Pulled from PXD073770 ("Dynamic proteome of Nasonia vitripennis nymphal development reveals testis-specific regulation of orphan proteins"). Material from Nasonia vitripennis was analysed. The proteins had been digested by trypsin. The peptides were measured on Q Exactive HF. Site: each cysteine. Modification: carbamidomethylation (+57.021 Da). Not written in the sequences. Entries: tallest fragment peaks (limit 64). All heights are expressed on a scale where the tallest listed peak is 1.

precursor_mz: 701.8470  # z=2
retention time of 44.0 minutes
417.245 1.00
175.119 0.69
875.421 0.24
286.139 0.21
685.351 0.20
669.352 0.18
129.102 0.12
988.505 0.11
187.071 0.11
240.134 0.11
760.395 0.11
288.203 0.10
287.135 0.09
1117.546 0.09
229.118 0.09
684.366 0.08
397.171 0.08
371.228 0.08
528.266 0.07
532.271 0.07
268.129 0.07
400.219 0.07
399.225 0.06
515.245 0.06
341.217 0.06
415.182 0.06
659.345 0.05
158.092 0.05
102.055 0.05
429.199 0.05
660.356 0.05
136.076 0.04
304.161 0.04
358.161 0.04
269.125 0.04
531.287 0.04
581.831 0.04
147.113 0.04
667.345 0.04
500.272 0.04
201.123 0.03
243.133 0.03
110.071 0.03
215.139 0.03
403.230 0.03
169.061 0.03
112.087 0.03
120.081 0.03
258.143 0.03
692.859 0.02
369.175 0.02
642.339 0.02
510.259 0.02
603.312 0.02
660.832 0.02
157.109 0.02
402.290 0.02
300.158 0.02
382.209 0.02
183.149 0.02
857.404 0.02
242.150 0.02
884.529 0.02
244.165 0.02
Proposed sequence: EGVEIDTQQDLR
Certainty: near certain
Runners-up: none found
Formula: C57H95N17O24
Calculated mass: 1401.6736 Da
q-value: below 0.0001
From protein: Protein turtle (100119544, A0A7M7G8B8)
Position in protein: 192-203
Observed mass: 1401.679 Da
Peak identities: a1 102.055, immonium R-NH3 112.087, y1-H2O 157.109, y1-NH3 158.092, b2-H2O 169.061, y1 175.119, b2 187.071, int VE-CO 201.123, int EI-CO 215.139, int VE 229.118, int EI 243.133, a3 258.143, b3-H2O 268.129, b3 286.139, y2 288.203, int EID 358.161, b4-H2O 397.171, int GVEI 399.225, y3 403.230, b4 415.182, a5 500.272, b5-H2O 510.259, b5 528.266, y4 531.287, y5 659.345, y6 760.395, y7-H2O 857.404, y7 875.421, y8 988.505, y9 1117.546